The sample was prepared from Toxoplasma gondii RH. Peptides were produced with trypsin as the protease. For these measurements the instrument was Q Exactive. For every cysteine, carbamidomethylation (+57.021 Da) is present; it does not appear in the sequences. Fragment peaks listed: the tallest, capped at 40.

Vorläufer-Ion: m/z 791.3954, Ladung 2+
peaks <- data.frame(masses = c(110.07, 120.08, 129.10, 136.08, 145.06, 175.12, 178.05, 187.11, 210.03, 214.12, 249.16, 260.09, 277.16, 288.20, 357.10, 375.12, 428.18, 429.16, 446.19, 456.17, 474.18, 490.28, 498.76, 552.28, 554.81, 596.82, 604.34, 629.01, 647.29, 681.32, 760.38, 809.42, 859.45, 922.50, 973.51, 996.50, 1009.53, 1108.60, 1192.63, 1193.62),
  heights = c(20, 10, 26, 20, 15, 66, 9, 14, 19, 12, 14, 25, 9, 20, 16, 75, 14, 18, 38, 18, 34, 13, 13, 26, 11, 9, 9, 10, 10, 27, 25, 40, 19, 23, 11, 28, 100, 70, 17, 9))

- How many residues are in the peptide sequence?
  14 residues long.

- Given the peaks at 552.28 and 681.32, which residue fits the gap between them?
  Spacing 129.04 -> glutamate (E), residue mass 129.04.

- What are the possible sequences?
  SGDDVVSLKEYVDR [firm, 99%]

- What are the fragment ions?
  136.08 immonium Y; 145.06 b2; 175.12 y1; 187.11 internal VS; 260.09 b3; 357.10 b4-H2O; 375.12 b4; 446.19 a5; 456.17 b5-H2O; 474.18 b5; 552.28 y4; 554.81 y9^2; 604.34 y10^2; 681.32 y5; 809.42 y6; 922.50 y7; 1009.53 y8; 1108.60 y9

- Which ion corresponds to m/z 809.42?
  For m/z 809.42, the assignment is y6: the last 6 residues (KEYVDR), charge 1+.